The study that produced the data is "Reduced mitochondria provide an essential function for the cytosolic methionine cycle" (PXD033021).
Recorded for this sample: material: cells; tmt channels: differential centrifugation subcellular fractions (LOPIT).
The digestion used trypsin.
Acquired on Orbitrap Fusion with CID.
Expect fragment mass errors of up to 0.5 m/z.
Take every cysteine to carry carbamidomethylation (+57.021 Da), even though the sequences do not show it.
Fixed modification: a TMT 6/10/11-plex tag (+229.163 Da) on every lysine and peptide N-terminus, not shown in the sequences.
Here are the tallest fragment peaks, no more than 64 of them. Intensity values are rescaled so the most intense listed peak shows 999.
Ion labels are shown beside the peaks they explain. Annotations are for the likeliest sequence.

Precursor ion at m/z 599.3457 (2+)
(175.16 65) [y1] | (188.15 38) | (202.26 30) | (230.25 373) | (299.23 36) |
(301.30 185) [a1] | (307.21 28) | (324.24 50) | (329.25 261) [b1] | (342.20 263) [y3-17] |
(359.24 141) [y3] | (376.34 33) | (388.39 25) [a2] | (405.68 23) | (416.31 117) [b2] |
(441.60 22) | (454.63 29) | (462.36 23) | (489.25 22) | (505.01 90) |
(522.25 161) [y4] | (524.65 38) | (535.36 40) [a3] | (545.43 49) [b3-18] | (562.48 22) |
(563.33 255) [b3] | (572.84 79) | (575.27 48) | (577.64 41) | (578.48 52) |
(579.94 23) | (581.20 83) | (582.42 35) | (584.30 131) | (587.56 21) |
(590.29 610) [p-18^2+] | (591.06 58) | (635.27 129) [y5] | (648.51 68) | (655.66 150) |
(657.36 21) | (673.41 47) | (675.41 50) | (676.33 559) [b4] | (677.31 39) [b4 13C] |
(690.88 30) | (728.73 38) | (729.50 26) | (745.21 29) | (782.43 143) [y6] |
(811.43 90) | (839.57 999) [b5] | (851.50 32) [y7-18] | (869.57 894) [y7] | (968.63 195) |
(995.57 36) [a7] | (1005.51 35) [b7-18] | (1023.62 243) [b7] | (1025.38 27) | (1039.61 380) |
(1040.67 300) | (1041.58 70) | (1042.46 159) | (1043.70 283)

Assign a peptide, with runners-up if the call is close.
VSFIYPSR
Assignment confidence: 0.99

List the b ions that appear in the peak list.
b1, b2, b3, b4, b5 and b7.

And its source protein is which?
NAD(P) transhydrogenase, mitochondrial (PAPYR_8461, B0F474), residues 631 to 638.